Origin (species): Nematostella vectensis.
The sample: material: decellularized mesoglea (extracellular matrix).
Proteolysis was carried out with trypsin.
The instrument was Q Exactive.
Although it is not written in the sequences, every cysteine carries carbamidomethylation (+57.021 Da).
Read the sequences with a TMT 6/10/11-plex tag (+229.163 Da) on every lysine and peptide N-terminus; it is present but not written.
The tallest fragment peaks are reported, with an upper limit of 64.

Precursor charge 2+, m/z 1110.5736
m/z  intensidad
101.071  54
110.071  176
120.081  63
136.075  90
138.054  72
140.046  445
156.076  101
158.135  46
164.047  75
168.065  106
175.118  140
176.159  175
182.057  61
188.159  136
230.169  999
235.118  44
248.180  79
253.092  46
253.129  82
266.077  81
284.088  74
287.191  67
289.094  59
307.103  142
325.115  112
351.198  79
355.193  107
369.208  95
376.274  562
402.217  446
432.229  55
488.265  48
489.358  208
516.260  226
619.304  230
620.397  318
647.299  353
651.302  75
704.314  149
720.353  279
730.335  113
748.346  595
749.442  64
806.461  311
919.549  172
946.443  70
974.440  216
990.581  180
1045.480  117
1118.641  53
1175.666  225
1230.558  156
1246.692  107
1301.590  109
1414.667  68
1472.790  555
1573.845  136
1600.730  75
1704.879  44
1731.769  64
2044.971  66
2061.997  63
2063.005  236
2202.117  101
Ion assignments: y1 = 376.274 | y2 = 489.358 | y3 = 620.397 | y4 = 749.442 | y5 = 806.461 | y6 = 919.549 | y7 = 990.581 | y8 = 1118.641 | y9 = 1175.666 | y10 = 1246.692 | y12 = 1472.790 | y13 = 1573.845 | y14 = 1704.879 | b1 = 287.191 | b2 = 402.217 | b3 = 516.260 | b4 = 647.299 | b5 = 748.346 | b7 = 974.440 | b8 = 1045.480 | b10 = 1230.558 | b11 = 1301.590 | b12 = 1414.667 | b14 = 1600.730 | b15 = 1731.769 | b5-H2O = 730.335 | a3 = 488.265 | a4 = 619.304 | a5 = 720.353 | a7 = 946.443 | immonium Q = 101.071 | tag ion = 230.169
Candidate: GDNMTPEAGQALGEMLK
ID confidence: 99%
Modified residues: only the fixed ones
Precursor error: -0.2 ppm
Explained intensity: 68%
Cleavages seen: 15 of 16
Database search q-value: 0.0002
From protein: Uncharacterized protein (NEMVEDRAFT_v1g95908, A7RWG5)
Position in protein: 276-292
Taxon: Nematostella vectensis